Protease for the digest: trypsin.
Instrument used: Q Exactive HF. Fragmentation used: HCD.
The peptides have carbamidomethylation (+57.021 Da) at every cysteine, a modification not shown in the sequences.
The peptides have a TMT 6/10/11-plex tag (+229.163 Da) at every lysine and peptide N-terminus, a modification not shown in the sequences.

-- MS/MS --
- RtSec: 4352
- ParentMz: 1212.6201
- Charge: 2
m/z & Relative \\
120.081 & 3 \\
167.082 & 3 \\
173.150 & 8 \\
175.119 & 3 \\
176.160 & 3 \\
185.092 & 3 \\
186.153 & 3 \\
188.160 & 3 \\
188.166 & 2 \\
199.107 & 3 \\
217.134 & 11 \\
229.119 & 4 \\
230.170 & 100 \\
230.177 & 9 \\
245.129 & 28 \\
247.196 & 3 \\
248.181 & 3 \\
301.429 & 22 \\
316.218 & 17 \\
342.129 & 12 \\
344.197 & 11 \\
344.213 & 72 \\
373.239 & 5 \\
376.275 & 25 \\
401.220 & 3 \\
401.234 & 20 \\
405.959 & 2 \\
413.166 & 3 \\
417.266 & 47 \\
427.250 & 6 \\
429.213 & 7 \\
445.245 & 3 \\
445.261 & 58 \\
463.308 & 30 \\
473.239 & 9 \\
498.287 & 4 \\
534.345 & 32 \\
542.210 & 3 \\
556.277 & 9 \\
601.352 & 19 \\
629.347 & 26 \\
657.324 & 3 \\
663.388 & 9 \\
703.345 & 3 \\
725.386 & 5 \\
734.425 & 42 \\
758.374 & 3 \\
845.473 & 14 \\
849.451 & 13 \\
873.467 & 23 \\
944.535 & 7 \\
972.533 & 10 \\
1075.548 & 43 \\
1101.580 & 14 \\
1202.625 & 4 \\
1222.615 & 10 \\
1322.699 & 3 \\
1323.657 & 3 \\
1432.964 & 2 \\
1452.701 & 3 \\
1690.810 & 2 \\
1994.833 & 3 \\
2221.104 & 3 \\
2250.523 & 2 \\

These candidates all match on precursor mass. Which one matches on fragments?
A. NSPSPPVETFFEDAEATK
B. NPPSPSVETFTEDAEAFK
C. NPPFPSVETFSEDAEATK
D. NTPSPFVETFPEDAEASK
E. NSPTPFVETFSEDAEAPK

Result: D, NTPSPFVETFPEDAEASK.

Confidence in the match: near certain
Labelled peaks:
  230.170 cleaved tag
  344.213 b1
  445.261 b2
  417.266 a2
  1075.548 y8
  734.425 y5
  534.345 y3
  463.308 y2
  245.129 PF internal
  629.347 b4
  376.275 y1
  873.467 b6
  601.352 a4
  316.218 a1
  1101.580 b8
  845.473 a6
  849.451 y6
  342.129 PED internal
  217.134 PF-CO internal
  344.197 PFV internal
  1222.615 y9
  972.533 b7
  473.239 PFVE internal
  663.388 y4
  944.535 a7
  429.213 PSPF internal
  427.250 b2-H2O
  229.119 VE internal
  1202.625 b9
  120.081 Imm-F
  1452.701 y11
  199.107 TP internal
  185.092 PS internal
  657.324 PSPFVE internal
  167.082 PS-H2O internal
  542.210 PEDAE internal
  413.166 PEDA internal
  1323.657 y10
  1690.810 b13